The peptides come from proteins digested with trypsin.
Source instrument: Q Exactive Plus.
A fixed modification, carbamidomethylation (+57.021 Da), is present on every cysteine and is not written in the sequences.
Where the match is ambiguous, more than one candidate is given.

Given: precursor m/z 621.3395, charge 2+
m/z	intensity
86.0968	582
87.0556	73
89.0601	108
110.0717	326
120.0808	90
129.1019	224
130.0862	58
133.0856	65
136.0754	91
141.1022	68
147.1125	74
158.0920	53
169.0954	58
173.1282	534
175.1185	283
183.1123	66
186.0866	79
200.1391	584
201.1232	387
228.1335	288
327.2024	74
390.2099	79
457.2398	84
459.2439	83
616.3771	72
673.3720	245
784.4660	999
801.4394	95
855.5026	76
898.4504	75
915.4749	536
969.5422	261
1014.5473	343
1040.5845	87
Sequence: NLVNQTIFHR
Assignment confidence: 99%
Alternative assignments: nothing close
Modifications: none
Elemental formula: C55H88N18O15
Bonds covered: 6 of 9
Protein match: Haloacid dehalogenase-like hydrolase, putative (PBANKA_1441100, A0A509AUW8)
Location: 118-127
Measured neutral mass: 1240.664 Da
Order not shown by the fragments: N1-L2, T6-I7, F8-H9
Ion assignments: 86.0968 immonium L/I, 87.0556 a1, 110.0717 immonium H, 120.0808 immonium F, 158.0920 y1-NH3, 175.1185 y1, 200.1391 a2, 228.1335 b2, 327.2024 b3, 457.2398 internal NQTI, 459.2439 y3, 673.3720 y5, 801.4394 y6, 898.4504 y7-NH3, 915.4749 y7, 1014.5473 y8